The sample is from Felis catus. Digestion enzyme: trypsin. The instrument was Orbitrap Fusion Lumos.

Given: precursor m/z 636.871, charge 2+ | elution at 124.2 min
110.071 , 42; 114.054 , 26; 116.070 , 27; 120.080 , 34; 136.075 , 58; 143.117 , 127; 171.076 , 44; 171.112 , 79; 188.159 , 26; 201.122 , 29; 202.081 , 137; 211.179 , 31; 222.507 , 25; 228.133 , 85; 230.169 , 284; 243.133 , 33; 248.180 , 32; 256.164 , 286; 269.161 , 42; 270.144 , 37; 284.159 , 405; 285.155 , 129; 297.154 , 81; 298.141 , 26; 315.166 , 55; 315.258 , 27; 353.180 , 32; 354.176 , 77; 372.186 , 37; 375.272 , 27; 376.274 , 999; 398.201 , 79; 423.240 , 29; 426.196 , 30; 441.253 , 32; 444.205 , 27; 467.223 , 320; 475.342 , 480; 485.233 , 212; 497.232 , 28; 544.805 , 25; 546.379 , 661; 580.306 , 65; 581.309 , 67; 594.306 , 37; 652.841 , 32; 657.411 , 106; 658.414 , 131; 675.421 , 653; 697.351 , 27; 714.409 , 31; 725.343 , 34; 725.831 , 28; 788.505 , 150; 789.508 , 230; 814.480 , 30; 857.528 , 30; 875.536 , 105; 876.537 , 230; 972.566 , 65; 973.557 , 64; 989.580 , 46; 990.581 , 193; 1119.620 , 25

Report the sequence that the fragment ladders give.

Since the precursor at m/z 636.871 has charge 2+, its neutral mass is 1271.727 Da.

Start at 19.018 (water plus a proton) and follow the y series from the C-terminus:
y1 376.274: +357.256 = K(+229.16)
y2 475.342: +99.068 = V
y3 546.379: +71.037 = A
y4 675.421: +129.042 = E
y5 788.505: +113.084 = L/I
y6 875.536: +87.031 = S
y7 989.580: +114.044 = N
Taking the last y ion from MH+ leaves 283.15 = a stretch that the mass alone does not identify

For the b series, read from the N-terminus and start from a proton (1.007):
b1 114.054: +113.047 = A with the terminal +42.01
b2 171.076: +57.022 = G
b3 284.159: +113.083 = L/I
b4 398.201: +114.042 = N
b5 485.233: +87.032 = S

The matched sequence, [+42.0106]-AGLNSLEAVK[+229.1629], has a theoretical mass of 1271.729 Da. The mass differences alone cannot distinguish L from I.

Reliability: confident
Labelled peaks: y1+ 376.27 | y2+ 475.34 | y3+ 546.38 | y4+ 675.42 | y5+ 788.51 | y6+ 875.54 | y7+ 989.58 | b1+ 114.05 | b2+ 171.08 | b3+ 284.16 | b4+ 398.20 | b5+ 485.23 | y4-H2O+ 657.41 | y6-H2O+ 857.53 | b5-H2O+ 467.22 | b6-H2O+ 580.31 | a3+ 256.16 | GL-CO internal 143.12 | GL internal 171.11 | SL internal 201.12 | NS internal 202.08 | LN internal 228.13 | LE internal 243.13 | GLN internal 285.16 | LNS-H2O internal 297.15 | LNS internal 315.17 | GLNS internal 372.19 | NSLE internal 444.21 | cleaved tag 230.17